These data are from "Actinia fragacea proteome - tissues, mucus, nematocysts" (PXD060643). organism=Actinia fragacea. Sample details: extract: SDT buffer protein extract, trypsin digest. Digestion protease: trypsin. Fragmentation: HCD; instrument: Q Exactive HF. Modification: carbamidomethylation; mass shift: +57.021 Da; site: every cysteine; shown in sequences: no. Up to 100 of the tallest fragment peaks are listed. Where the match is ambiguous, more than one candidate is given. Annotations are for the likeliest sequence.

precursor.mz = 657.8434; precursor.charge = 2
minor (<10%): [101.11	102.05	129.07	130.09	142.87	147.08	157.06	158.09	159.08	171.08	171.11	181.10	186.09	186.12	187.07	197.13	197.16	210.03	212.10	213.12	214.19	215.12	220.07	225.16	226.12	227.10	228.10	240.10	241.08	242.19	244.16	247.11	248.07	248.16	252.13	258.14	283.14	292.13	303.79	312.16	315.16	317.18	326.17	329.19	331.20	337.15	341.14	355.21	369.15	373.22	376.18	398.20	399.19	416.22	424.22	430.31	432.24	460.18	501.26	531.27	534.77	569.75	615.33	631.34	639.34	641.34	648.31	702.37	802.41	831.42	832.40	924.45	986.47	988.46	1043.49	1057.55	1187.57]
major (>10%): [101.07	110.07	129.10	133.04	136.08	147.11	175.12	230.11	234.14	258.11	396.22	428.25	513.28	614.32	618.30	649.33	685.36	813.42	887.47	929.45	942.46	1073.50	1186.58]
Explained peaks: y1 +R at 175.12; y3 +PG at 329.19; y4 +S at 416.22; y5 +P at 513.28; y6 +T at 614.32; y7 +A at 685.36; y8 +Q at 813.42; y9 +E at 942.46; y10 +M at 1073.50; y11 +L at 1186.58; b2 +KL at 242.19; b3 +M at 373.22; b7 at 802.41; y1-NH3 at 158.09; y3-NH3 at 312.16; y4-NH3 at 399.19; y9-H2O at 924.45; b2-NH3 at 225.16; b3-H2O at 355.21; a1 at 101.11; a2 at 214.19; precursor-NH3(2+) at 649.33; internal QATP at 398.20; internal MEQA at 460.18; Imm-Q at 101.07; Imm-E at 102.05
Candidate: KLMEQATPSPGR
P(correct): 99%
Also possible: none found
Modifications: none
Calculated mass: 1313.6762 Da
Precursor mass error: -3.0 ppm
Intensity explained: 34%
Backbone bonds with an ion: 10 of 11
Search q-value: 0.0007
Residues the ladder does not order: P10-G11